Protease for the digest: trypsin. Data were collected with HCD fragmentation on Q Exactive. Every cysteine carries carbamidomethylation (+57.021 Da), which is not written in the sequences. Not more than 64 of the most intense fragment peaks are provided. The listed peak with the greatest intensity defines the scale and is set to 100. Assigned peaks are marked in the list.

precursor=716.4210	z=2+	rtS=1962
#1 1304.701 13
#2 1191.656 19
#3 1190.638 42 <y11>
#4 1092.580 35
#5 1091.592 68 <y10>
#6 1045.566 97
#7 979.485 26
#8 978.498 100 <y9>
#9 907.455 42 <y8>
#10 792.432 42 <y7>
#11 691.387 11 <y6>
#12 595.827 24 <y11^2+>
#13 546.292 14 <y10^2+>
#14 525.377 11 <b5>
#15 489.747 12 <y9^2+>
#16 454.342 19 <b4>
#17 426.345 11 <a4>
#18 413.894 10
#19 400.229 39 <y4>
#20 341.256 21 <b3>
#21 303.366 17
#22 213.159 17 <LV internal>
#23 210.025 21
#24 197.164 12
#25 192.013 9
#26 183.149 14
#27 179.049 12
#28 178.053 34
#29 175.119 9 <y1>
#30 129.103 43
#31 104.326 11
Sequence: KLVIADTYKPAGR
Probability: 99%
Runners-up: none
Calculated monoisotopic mass: 1430.8245 Da | Precursor mass error: +2.0 ppm